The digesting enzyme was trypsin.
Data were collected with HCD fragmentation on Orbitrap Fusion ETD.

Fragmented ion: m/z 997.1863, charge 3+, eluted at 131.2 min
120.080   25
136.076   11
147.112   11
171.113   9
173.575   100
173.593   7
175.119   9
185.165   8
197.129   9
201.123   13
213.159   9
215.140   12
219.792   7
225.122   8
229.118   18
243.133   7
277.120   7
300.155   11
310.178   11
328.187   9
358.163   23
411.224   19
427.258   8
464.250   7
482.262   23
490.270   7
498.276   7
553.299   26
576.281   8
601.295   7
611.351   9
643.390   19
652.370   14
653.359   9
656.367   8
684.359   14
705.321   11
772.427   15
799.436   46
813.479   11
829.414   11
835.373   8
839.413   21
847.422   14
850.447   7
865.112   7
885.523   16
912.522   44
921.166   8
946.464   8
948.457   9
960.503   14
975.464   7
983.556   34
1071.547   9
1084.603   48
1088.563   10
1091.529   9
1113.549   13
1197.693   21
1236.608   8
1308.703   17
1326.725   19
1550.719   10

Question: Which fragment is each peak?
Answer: y1+ +K at 147.112 | y2+ +Y at 310.178 | y3+ +T at 411.224 | y4+ +A at 482.262 | y5+ +A at 553.299 | y6+ +V at 652.370 | y7+ +F at 799.436 | y8+ +L at 912.522 | y9+ +A at 983.556 | y10+ +T at 1084.603 | y11+ +L at 1197.693 | y12+ +E at 1326.725 | b2+ +LD at 229.118 | b3+ +E at 358.163 | b7+ at 684.359 | b8+ +Y at 847.422 | b9+ +L at 960.503 | b10+ +Q at 1088.563 | b14+ at 1550.719 | y4-H2O+ at 464.250 | b8-H2O+ at 829.414 | b10-NH3+ at 1071.547 | a2+ at 201.123 | a7+ at 656.367 | LG internal at 171.113 | LT-H2O internal at 197.129 | LT internal at 215.140 | EL-H2O internal at 225.122 | EL internal at 243.133 | FE internal at 277.120 | ELG internal at 300.155 | immonium F at 120.080 | immonium Y at 136.076

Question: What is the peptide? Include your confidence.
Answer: LDELGGVYLQFEEGLELTALFVAATYK
How sure: near certain

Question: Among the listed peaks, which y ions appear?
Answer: y1, y2, y3, y4, y5, y6, y7, y8, y9, y10, y11 and y12.

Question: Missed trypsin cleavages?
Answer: No.

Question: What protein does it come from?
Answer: Dolichyl-diphosphooligosaccharide--protein glycosyltransferase subunit 2 (Rpn2, Q9DBG6), residues 191 to 217.